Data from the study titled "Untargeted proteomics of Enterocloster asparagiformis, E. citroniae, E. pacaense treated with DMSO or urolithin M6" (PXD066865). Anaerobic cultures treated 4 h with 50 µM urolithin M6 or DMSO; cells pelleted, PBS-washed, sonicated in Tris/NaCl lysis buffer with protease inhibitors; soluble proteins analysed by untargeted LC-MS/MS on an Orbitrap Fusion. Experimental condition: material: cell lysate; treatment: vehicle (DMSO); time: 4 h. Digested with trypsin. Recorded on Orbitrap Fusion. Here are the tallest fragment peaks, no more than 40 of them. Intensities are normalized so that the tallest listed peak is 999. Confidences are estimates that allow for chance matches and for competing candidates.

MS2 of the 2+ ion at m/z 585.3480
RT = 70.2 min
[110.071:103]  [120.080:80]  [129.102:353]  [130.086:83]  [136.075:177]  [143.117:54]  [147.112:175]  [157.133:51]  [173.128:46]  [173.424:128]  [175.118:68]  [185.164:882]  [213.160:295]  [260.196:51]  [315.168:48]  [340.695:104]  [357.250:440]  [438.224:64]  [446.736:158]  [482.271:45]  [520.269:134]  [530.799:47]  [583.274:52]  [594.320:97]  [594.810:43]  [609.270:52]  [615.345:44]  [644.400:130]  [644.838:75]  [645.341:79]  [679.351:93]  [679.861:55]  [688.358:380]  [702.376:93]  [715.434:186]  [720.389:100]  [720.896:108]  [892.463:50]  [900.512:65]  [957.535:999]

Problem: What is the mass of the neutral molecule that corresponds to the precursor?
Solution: In daltons, 1168.681, from (m/z − 1.00728) × 2.

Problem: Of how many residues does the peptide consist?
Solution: Peptide length = 12 residues.

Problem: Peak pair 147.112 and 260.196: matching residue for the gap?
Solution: The separation is 113.084, consistent with leucine or isoleucine (L/I) at residue mass 113.084.

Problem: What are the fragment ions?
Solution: y1 (147.112), y2 (260.196), y3 (357.250), y6 (644.400), y7 (715.434), y9 (900.512), y10 (957.535), b2 (213.160), y1-H2O (129.102), y1-NH3 (130.086), a2 (185.164)

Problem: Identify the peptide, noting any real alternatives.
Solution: LVGGQASSIPLK, probability 99%

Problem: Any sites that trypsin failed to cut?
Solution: The peptide contains none.

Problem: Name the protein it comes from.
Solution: Protein translocase subunit SecY (secY, C0CVG7, [Clostridium] asparagiforme), residues 251 to 262.

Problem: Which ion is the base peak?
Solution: What appears at m/z 957.535 is y10, namely the last 10 residues (GGQASSIPLK), charge 1+.

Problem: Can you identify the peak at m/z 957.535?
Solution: The peak at m/z 957.535 comes from y10, that is, the last 10 residues (GGQASSIPLK), charge 1+.